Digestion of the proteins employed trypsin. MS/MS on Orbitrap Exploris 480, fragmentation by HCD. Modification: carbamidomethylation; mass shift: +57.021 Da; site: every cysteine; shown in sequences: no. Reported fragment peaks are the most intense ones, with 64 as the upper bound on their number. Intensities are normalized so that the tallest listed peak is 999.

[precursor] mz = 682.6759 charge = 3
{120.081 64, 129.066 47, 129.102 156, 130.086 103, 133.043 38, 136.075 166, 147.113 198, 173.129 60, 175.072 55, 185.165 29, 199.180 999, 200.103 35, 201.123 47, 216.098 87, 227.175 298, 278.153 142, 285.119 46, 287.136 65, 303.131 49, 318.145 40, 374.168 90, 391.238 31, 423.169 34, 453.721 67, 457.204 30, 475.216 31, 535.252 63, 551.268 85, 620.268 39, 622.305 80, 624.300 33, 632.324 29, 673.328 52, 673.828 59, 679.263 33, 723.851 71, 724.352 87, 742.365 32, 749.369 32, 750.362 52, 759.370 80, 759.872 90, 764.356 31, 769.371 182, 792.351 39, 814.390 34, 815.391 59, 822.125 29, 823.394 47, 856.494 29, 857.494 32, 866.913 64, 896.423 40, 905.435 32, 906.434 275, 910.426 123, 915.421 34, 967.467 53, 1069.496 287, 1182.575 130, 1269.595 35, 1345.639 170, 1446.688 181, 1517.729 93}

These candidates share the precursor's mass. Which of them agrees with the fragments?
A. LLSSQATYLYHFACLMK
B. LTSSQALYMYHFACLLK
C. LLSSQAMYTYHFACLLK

Candidate A, LLSSQATYLYHFACLMK. Counting the matched b and y ions gives 21 for A, 4 for B and 9 for C.

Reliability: 0.99
Peak labels:
ion	m/z
immonium F	120.081
y1-H2O+	129.102
y1-NH3+	130.086
immonium C(cam)	133.043
immonium Y	136.075
y1+	147.113
int. LS-CO	173.129
int. SS	175.072
a2+	199.180
int. QA	200.103
int. LS	201.123
int. SQ	216.098
b2+	227.175
y2+	278.153
int. SSQ-H2O	285.119
int. SQA	287.136
int. SSQ	303.131
int. SSQA	374.168
y3+	391.238
y7++	453.721
y8++	535.252
y4+	551.268
y5+	622.305
y10++	673.328
y10++ iso1	673.828
y11++	723.851
y11++ iso1	724.352
y12-H2O++	750.362
y12++	759.370
y12++ iso1	759.872
y6+	769.371
y13-H2O++	814.390
y13++	823.394
y14++	866.913
y7+	906.434
y15++	910.426
y8+	1069.496
y9+	1182.575
y10+	1345.639
y11+	1446.688
y12+	1517.729